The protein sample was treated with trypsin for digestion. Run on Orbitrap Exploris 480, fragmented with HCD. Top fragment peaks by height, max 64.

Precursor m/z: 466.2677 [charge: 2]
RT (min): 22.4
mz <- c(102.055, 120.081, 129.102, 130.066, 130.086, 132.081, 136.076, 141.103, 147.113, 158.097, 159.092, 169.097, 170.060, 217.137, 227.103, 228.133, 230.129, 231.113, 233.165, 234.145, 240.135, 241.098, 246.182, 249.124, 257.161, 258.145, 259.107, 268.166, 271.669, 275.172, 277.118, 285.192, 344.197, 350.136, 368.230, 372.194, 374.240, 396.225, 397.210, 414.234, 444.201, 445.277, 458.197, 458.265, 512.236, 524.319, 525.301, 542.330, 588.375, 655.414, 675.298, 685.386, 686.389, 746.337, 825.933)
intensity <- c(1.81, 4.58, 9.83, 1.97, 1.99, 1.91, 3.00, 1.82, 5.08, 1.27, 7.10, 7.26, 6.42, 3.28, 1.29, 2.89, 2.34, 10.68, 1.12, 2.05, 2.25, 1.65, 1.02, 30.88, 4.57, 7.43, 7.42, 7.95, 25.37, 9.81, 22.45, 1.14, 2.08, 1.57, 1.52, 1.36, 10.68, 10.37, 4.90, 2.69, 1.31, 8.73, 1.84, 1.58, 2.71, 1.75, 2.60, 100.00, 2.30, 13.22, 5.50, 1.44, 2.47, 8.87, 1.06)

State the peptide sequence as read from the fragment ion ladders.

The neutral mass calculated from the precursor m/z 466.2677 and charge 2+ is 930.521 Da.

With water plus a proton (19.018) as the starting point, the y ladder from the C-terminus reads:
y1 147.113: +128.095 = K
y2 275.172: +128.059 = Q
y3 374.240: +99.068 = V
y4 445.277: +71.037 = A
y5 542.330: +97.053 = P
y6 655.414: +113.084 = L/I
From the final y ion to the full peptide (MH+): 276.11 = possibly E + F

These steps get as far as (276.11 Da)LPAVQK, leaving the gaps open. Leu and Ile weigh the same, so both are written L.

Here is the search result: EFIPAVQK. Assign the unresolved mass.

The gap of 276.11 is EF, calculated 276.111.
Whole peptide: calculated 930.517 Da, measured 930.521.

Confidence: secure, 99%
Assignments: a(1) = 102.055, imm(F) = 120.081, y(1)-H2O = 129.102, y(1)-NH3 = 130.086, internal PA-CO = 141.103, y(1) = 147.113, internal PA = 169.097, internal VQ = 228.133, a(2) = 249.124, y(2)-H2O = 257.161, y(2)-NH3 = 258.145, b(2)-H2O = 259.107, internal PAV = 268.166, y(5) 2+ = 271.669, y(2) = 275.172, b(2) = 277.118, b(3)-H2O = 372.194, y(3) = 374.240, internal PAVQ = 396.225, y(4) = 445.277, y(5)-NH3 = 525.301, y(5) = 542.330, y(6) = 655.414
Another precursor seems to contribute: WAYDYSK/2 at m/z 466.71, with y(2) = 234.145, y(3) = 397.210, y(4) = 512.236, y(5) = 675.298, y(6) = 746.337